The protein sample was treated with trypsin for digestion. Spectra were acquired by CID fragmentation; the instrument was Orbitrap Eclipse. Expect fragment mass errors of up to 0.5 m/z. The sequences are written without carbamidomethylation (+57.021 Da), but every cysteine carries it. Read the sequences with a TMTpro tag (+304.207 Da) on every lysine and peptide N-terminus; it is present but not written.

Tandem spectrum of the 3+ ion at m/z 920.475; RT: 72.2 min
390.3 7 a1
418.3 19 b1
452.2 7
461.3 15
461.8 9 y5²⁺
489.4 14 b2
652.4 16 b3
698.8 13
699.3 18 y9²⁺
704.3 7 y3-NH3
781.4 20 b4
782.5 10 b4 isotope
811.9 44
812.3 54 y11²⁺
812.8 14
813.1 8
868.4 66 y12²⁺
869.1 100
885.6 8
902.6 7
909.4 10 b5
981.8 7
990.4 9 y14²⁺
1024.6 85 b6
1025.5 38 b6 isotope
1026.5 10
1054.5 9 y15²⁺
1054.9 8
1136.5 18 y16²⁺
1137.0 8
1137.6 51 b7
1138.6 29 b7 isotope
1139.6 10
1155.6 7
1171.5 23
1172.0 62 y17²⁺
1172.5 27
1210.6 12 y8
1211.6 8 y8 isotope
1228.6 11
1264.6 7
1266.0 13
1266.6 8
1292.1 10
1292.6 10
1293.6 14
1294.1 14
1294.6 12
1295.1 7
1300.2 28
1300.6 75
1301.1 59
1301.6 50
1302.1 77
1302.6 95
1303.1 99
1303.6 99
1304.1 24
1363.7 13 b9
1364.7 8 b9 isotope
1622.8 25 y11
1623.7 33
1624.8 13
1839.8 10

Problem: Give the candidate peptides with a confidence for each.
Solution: IAYEQDIPEWSSDEANRK [99%]

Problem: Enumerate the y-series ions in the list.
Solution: y5, y8, y9, y11, y12, y14, y15, y16 and y17.

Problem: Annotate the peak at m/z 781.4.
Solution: The ion observed at m/z 781.4 is b4. It represents the first 4 residues (IAYE), charge 1+.

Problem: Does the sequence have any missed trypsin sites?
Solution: 1, located after R17.